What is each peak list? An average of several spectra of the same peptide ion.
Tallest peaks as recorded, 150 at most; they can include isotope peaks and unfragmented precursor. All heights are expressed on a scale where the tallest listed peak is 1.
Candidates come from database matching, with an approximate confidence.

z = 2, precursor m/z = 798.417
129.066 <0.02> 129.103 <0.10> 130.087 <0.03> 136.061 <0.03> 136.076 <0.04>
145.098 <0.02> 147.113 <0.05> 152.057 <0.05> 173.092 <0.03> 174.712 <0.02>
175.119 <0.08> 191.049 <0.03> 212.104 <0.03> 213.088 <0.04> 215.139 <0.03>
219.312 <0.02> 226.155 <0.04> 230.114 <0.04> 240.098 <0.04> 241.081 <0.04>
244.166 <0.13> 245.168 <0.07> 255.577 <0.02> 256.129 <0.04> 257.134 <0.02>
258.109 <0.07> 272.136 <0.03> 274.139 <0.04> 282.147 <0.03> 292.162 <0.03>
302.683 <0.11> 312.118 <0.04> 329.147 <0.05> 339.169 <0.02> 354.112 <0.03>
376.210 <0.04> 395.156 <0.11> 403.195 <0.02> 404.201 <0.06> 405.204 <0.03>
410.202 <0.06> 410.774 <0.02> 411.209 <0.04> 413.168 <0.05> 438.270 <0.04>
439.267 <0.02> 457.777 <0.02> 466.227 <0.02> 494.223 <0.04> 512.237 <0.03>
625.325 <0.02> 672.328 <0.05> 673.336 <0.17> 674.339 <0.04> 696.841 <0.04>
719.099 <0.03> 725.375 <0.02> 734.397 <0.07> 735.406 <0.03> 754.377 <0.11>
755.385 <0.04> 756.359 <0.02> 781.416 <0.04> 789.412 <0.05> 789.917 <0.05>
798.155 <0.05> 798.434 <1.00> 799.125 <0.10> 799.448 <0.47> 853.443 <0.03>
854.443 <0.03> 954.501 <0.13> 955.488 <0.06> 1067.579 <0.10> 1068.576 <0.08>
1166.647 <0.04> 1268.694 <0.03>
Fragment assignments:
mz,ion
147.113,y1 +K
438.270,y3 +YK
754.377,y7
853.443,y8 +V
954.501,y9 +T
1067.579,y10 +I
1166.647,y11 +V
734.397,y14^2+ +EAT
258.109,b2 +QE
329.147,b3 +A
725.375,b14^2+
129.103,y1-18
130.087,y1-17
240.098,b2-18
241.081,b2-17
312.118,b3-17
413.168,b4-17
512.237,b5-17
625.325,b6-17
230.114,a2
789.412,precursor-18^2+
494.223,internal-SDYK
136.076,imm(Y)
439.267,y3 isotope
755.385,y7 isotope
789.917,precursor-18^2+ isotope
854.443,y8 isotope
1068.576,y10 isotope
Candidate: QEATVITVGGSDYKK
Probability: 99%
Mods: none; Chemical formula: C69H114N18O25; Calculated monoisotopic mass: 1594.8203 Da; Explained intensity: 29%

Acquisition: Origin (species): Escherichia coli. Peptides were fragmented with HCD.